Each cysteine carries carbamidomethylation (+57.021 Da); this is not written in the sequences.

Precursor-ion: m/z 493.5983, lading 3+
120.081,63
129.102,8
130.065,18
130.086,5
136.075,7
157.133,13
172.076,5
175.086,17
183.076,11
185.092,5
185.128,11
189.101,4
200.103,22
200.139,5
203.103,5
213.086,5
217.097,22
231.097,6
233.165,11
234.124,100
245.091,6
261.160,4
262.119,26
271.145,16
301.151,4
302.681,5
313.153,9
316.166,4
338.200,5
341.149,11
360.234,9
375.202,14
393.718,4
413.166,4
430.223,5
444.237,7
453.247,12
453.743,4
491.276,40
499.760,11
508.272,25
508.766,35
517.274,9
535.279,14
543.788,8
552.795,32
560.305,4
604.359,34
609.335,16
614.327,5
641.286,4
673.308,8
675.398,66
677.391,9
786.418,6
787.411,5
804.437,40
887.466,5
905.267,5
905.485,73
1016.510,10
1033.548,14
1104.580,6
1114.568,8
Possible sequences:
1) NFLAQTEALMRGK 0.99
Chemical formula: C64H107N19O19S | Calculated monoisotopic mass: 1477.7711 Da | Mass error: +1.3 ppm | Bonds covered: 9 of 12 | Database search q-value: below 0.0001 | Organism: Homo sapiens | Specificity: one end was not made by the enzyme
Fragment ions: 234.12 = a2 | 905.49 = y8 | 675.40 = y6 | 120.08 = imm(F) | 804.44 = y7 | 491.28 = y4 | 508.77 = y9-NH3++ | 604.36 = y5 | 552.80 = y10++ | 262.12 = b2 | 508.27 = y9-H2O++ | 200.10 = internal AQ | 609.34 = y11++ | 375.20 = b3 | 1033.55 = y9 | 157.13 = internal LA-CO | 453.25 = y8++ | 233.17 = internal FL-CO | 185.13 = internal LA | 1016.51 = y9-NH3 | 360.23 = y3 | 517.27 = y9++ | 543.79 = y10-H2O++ | 129.10 = y1-H2O | 444.24 = y8-H2O++ | 1104.58 = y10 | 231.10 = internal TE | 245.09 = b2-NH3 | 213.09 = internal TE-H2O | 887.47 = y8-H2O | 203.10 = internal TE-CO | 338.20 = y6++ | 787.41 = y7-NH3 | 302.68 = y5++ | 130.09 = y1-NH3 | 301.15 = internal AQT | 261.16 = internal FL | 393.72 = y7-H2O++ | 316.17 = internal ALM

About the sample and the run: Organism: Homo sapiens. Proteolysis: trypsin. Instrument: LTQ Orbitrap Elite (fragmentation by HCD).